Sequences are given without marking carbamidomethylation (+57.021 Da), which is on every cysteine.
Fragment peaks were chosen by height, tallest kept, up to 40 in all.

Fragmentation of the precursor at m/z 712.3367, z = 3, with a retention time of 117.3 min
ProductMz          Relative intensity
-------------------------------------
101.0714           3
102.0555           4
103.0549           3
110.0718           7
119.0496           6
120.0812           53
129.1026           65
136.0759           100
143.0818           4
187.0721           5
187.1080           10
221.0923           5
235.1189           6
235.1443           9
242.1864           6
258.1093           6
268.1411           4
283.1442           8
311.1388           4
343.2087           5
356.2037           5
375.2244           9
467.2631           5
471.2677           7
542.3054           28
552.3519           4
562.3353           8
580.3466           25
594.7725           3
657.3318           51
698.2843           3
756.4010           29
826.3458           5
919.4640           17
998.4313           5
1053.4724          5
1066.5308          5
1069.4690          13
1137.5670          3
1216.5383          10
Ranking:
1) YGENPHQTAAFYVDAQRPA, firm, 99%
PTMs: none
Chemical formula: C95H135N27O30
Explained intensity: 71%
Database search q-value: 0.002
Organism: Bordetella bronchiseptica
Specificity: one end was not made by the enzyme
Residues the ladder does not order: Y1-G2, E3-H6, T8-A9, P18-A19
Labelled peaks: Q immonium at 101.0714; E immonium at 102.0555; H immonium at 110.0718; F immonium at 120.0812; Y immonium at 136.0759; internal-AA at 143.0818; internal-GE at 187.0721; y2 at 187.1080; b2 at 221.0923; internal-PH at 235.1189; internal-FY-CO at 283.1442; internal-FY at 311.1388; y3 at 343.2087; internal-AQR at 356.2037; y4 at 471.2677; y5 at 542.3054; y6 at 657.3318; b6 at 698.2843; y7 at 756.4010; b7 at 826.3458; y8 at 919.4640; b9 at 998.4313; y9 at 1066.5308; b10 at 1069.4690; y10 at 1137.5670; b11 at 1216.5383

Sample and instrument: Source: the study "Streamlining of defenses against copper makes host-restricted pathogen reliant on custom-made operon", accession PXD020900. Sampled organism(s): Bordetella bronchiseptica. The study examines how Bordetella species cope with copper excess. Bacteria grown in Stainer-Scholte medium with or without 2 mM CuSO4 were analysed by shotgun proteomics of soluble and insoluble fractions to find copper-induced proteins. Experimental condition: material: cells; medium: Stainer-Scholte medium. Protein digestion was performed with trypsin. Source instrument: Q Exactive.